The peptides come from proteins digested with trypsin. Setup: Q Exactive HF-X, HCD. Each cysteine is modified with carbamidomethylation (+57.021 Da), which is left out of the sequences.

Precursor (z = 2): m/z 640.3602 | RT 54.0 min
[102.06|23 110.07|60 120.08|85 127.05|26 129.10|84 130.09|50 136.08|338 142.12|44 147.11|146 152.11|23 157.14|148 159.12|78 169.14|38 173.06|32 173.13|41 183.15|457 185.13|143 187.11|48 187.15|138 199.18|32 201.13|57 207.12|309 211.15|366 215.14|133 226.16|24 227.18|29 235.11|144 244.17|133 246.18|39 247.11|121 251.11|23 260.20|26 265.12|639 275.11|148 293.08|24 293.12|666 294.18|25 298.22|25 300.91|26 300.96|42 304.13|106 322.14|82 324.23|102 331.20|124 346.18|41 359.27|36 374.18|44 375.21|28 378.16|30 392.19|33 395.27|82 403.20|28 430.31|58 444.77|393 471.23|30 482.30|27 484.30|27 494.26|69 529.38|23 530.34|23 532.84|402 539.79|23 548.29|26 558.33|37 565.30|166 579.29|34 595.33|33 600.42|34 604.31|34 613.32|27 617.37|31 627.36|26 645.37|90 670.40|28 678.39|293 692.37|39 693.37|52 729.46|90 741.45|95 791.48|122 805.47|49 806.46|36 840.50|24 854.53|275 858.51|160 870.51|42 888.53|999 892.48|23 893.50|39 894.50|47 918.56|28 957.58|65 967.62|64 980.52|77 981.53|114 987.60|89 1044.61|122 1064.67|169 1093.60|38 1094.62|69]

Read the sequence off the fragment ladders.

For precursor m/z 640.3602 and charge 2+: neutral mass 1278.706 Da.

Start at 19.018 (water plus a proton) and follow the y series from the C-terminus:
y1 147.11: +128.09 = K
y2 244.17: +97.06 = P
y3 331.20: +87.03 = S
y4 494.26: +163.06 = Y
y5 565.30: +71.04 = A
y6 678.39: +113.09 = L/I
y7 791.48: +113.09 = L/I
y8 888.53: +97.05 = P
y9 987.60: +99.07 = V
Step from the last y ion to MH+: 292.11 = perhaps E + Y (order unknown)

Reading from the N-terminal end, the b series starts at a proton (1.007):
b2 293.12: +292.11 = perhaps E + Y (order unknown)
b3 392.19: +99.07 = V

That gives [gap 292.11]VPLLAYSPK; these steps do not settle the rest. Each L may be isoleucine.

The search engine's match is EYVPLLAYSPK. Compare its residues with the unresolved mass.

- EY: calculated 292.106, observed 292.11
Whole peptide: calculated 1278.686 Da, measured 1278.706.

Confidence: confident, 99%
Peak labels: 102.06 -> a1 | 129.10 -> y1-18 | 130.09 -> y1-17 | 136.08 -> Imm-Y | 147.11 -> y1 | 157.14 -> LA-28 internal | 183.15 -> PL-28 internal | 185.13 -> LA internal | 199.18 -> LL-28 internal | 211.15 -> PL internal | 226.16 -> y2-18 | 227.18 -> LL internal | 244.17 -> y2 | 251.11 -> YS internal | 265.12 -> a2 | 275.11 -> b2-18 | 293.12 -> b2 | 298.22 -> LLA internal | 324.23 -> PLL internal | 331.20 -> y3 | 374.18 -> b3-18 | 392.19 -> b3 | 395.27 -> PLLA internal | 444.77 -> y8^2 | 471.23 -> b4-18 | 494.26 -> y4 | 558.33 -> PLLAY internal | 565.30 -> y5 | 645.37 -> PLLAYS internal | 678.39 -> y6 | 791.48 -> y7 | 870.51 -> y8-18 | 888.53 -> y8 | 987.60 -> y9
Likely co-fragmented peptide: AYSVEEAVALVK/2 at m/z 639.86, with 235.11 -> b2 | 246.18 -> y2 | 322.14 -> b3 | 359.27 -> y3 | 430.31 -> y4 | 600.42 -> y6 | 729.46 -> y7 | 858.51 -> y8 | 957.58 -> y9 | 1044.61 -> y10